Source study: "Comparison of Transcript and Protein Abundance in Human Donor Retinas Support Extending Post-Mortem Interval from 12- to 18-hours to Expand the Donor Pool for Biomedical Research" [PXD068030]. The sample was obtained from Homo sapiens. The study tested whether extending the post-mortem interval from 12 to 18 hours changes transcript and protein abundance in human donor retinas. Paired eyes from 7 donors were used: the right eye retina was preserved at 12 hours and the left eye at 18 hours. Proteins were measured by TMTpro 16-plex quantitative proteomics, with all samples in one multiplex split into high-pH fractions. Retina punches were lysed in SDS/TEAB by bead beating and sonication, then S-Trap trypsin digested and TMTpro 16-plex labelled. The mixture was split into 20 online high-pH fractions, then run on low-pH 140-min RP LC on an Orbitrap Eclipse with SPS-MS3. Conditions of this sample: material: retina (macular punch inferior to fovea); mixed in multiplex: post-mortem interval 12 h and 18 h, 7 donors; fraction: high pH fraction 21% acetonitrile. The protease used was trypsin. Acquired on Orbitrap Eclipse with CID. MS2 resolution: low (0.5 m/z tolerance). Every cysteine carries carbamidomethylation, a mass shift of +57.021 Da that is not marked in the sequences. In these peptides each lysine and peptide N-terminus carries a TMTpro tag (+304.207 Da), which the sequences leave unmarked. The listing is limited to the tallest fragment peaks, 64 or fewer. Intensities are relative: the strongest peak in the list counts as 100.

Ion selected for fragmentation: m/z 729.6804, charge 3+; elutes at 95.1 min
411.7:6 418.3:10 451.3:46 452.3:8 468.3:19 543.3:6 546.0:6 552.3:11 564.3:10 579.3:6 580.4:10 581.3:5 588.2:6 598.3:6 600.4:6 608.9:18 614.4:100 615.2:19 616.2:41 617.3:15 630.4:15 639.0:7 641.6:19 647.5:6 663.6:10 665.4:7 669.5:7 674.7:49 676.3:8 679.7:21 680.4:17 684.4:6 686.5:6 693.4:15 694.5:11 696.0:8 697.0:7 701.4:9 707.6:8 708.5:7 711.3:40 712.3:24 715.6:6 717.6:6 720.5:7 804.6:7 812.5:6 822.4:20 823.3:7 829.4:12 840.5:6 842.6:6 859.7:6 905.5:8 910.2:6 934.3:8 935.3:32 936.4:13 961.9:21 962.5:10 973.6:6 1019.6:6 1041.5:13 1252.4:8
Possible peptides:
  CVEELPEWNFDGSSTL - probable, 90%
Molecular formula: C90[13C]7H144N20[15N]2O33S | Monoisotopic mass: 2186.0162 Da | Error: +1.4 ppm | Intensity explained: 20% | Backbone bonds with an ion: 6 of 15 | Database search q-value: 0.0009 | Source protein: Glutamine synthetase (GLUL, P15104) | Location: 53-68 | Taxon: Homo sapiens | Precursor neutral mass: 2186.019 Da | Residues whose order the peaks leave open: C1-V2, P6-W8, N9-F10, D11-L16
What each peak is: b8(2+) 674.7 | b5 935.3 | b4 822.4 | b5(2+) 468.3 | b3 693.4 | b5 isotope 936.4 | b2 564.3 | y11 1252.4 | y6 579.3 | y8 840.5